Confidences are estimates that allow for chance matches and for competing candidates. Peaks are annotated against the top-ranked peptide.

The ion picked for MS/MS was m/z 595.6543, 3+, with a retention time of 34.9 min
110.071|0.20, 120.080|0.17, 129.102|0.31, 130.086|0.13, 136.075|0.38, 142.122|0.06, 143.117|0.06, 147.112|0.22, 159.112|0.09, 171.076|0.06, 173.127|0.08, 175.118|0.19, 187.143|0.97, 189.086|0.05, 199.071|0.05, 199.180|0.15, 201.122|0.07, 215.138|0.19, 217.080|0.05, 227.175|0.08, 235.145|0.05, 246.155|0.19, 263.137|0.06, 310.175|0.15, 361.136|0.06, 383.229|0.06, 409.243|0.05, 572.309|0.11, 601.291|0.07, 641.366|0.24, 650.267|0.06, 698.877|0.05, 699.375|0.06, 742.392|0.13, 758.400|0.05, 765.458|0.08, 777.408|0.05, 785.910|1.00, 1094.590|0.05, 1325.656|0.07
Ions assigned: 175.118 [y1 +R]; 246.155 [y2 +A]; 601.291 [y5 +PEE]; 698.877 [y12²⁺]; 742.392 [y13²⁺ +S]; 785.910 [y14²⁺ +S]; 215.138 [b2 +TI]; 1094.590 [y9-NH3]; 187.143 [a2]; 173.127 [int(IS-CO)]; 201.122 [int(IS)]; 361.136 [int(SSDA)]; 699.375 [y12²⁺+i]
Call: TISSDAVLQRLPEEAR (90%)
Mods: none | Elemental formula: C75H129N23O27 | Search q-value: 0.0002 | Source protein: LLGL scribble cell polarity complex component 2 (LLGL2, Q6P1M3) | Residues: 168-183 | Order taken from the database: T1-I2, D5-L11, P12-E14

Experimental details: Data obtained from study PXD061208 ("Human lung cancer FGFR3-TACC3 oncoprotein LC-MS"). Origin (species): Homo sapiens. Sample details: strain: A549; material: cell lysate immunoprecipitate; genotype: FGFR3 overexpression; extract: anti-FLAG immunoprecipitation. Proteins were cut into peptides with trypsin. Acquisition: HCD on Orbitrap Exploris 480.